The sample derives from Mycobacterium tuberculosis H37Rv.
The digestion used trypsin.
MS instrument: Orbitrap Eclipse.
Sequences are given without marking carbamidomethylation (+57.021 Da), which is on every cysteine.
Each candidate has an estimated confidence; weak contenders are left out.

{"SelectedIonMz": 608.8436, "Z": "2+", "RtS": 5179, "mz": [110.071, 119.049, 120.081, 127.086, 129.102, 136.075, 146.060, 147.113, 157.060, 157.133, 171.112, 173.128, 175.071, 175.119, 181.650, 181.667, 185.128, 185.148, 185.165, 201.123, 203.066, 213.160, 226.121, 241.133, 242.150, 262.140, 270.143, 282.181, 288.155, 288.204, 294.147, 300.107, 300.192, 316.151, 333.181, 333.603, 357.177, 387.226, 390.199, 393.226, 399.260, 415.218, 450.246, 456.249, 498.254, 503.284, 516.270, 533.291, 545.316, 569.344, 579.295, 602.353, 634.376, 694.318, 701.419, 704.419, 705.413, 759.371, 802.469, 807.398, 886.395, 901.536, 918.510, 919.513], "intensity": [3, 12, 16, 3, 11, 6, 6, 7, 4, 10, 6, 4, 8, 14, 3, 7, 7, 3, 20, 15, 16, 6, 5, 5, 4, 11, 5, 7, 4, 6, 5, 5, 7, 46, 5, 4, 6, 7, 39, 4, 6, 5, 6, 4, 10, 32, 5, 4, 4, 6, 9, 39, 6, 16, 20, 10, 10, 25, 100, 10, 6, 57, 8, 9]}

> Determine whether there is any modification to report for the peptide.
Negative.

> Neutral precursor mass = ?
That works out to 1215.673 Da: (m/z − 1.00728) × 2.

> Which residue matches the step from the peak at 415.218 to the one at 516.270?
Between the peaks lies a gap of 101.052, matching threonine (T), for which the residue mass is 101.048.

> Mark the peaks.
{"y1": 147.11, "y2": 262.14, "y3": 333.18, "y4": 390.20, "y5": 503.28, "y6": 602.35, "y7": 701.42, "y8": 802.47, "y9": 901.54, "b2": 203.07, "b3": 316.15, "b4": 415.22, "b5": 516.27, "y1-H2O": 129.10, "y8-NH3++": 393.23, "b5-H2O": 498.25, "a2": 175.07, "a3": 288.16, "a4": 387.23, "internal-IG": 171.11, "internal-VT-CO": 173.13, "internal-IV-CO": 185.17, "internal-VT": 201.12, "internal-IV": 213.16, "internal-IGA": 242.15, "internal-VTV-H2O": 282.18, "internal-VTV": 300.19, "internal-IGAD": 357.18, "internal-VTVV": 399.26}

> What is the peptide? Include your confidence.
SDIVTVVIGADK - very high, 99%

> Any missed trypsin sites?
No, none.

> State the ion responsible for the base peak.
Identity of m/z 802.469: y8 - the last 8 residues (TVVIGADK), charge 1+.